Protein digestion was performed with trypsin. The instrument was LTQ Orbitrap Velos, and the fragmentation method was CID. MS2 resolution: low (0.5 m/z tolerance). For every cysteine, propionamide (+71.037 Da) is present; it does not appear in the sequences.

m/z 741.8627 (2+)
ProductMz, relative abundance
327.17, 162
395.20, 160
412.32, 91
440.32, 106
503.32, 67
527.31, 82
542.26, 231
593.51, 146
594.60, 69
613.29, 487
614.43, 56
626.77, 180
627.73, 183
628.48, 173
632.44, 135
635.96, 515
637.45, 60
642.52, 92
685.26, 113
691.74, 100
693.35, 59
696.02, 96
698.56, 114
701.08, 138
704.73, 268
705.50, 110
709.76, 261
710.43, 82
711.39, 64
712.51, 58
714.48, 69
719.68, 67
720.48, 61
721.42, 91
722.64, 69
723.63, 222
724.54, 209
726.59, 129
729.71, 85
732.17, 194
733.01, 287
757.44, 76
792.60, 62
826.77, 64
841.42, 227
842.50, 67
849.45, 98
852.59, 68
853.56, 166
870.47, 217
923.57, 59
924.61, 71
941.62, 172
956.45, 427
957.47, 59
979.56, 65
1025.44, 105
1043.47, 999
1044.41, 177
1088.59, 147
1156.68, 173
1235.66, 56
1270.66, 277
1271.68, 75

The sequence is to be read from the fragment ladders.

Taking the precursor at m/z 741.8627 with its charge of 2+, we get a neutral mass of 1481.711 Da.

y ladder as read from the C-terminus, with water plus a proton (19.018) as the base:
y(n) 395.20: +376.18 = an open gap
y(n) 542.26: +147.06 = a mass that would fit F, or M(+15.99)
y(n) 613.29: +71.03 = A
y(n) 841.42: +228.13 = a gap (could be D + L/I, or E + V, or M + P, or N + N, in either order)
y(n) 956.45: +115.03 = D
y(n) 1043.47: +87.02 = S
y(n) 1156.68: +113.21 = L/I
y(n) 1270.66: +113.98 = N
Spacing between the final y ion and MH+: 212.06 = a gap (could be D + P, or L/I + V, in either order)

b-ion ladder, read starting at the N-terminus, from a single proton (1.007):
b(n) 327.17: +326.16 = a mass that would fit Y + Y
b(n) 440.32: +113.15 = L/I
b(n) 527.31: +86.99 = S
b(n) 642.52: +115.21 = D
b(n) 757.44: +114.92 = D
b(n) 870.47: +113.03 = L/I
b(n) 941.62: +71.15 = A
b(n) 1088.59: +146.97 = a mass that would fit F, or M(+15.99)
From the last b ion up to MH+ less water: 376.12 = an open gap

Combined: <212.06>NLSDDLA<146.97><376.18>. These steps give only the mass of each gap. Each L may be isoleucine.

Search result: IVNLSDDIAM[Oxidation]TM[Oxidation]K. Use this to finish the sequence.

Gap 212.06 -> IV (212.152)
Gap 146.97 -> M[Oxidation] (147.035)
Gap 376.18 -> TM[Oxidation]K (376.178)
Peptide mass: 1481.711 Da (calculated).

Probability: 99%
Explained peaks:
1043.47,y9
635.96,y11²⁺
613.29,y5
956.45,y8
733.01,p-H2O²⁺
1270.66,y11
542.26,y4
841.42,y7
870.47,b8
1044.41,y9 13C
1156.68,y10
941.62,b9
853.56,b8-NH3
327.17,b3
395.20,y3
1088.59,b10
685.26,y12²⁺
440.32,b4
1025.44,y9-H2O
642.52,b6
412.32,a4
527.31,b5
757.44,b7
1271.68,y11 13C
924.61,b9-NH3
852.59,b8-H2O
923.57,b9-H2O
957.47,y8 13C